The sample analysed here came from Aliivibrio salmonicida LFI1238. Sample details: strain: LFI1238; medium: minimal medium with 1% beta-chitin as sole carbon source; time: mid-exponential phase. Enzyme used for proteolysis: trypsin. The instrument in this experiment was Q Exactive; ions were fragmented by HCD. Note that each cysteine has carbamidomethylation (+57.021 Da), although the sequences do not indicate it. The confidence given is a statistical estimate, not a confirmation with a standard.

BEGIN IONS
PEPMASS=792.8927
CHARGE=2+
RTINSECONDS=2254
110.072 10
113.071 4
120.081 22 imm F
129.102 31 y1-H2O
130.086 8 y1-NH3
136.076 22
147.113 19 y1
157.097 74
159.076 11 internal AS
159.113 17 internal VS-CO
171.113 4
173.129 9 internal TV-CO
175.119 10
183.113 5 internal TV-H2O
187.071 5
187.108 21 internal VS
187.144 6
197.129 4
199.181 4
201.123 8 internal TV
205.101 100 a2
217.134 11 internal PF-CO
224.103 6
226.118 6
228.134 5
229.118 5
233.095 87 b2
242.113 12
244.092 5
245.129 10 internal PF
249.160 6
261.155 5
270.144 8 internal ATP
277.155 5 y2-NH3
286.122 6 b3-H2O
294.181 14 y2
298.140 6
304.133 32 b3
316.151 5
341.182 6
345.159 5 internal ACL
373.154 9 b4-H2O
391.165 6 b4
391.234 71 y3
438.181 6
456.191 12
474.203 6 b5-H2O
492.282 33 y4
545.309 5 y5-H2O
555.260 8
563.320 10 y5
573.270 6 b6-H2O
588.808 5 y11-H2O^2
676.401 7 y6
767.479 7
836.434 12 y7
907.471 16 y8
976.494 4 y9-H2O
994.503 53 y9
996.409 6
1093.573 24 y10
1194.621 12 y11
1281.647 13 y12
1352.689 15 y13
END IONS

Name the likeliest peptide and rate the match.
TMASTVSACLATPFK
Match confidence: 99%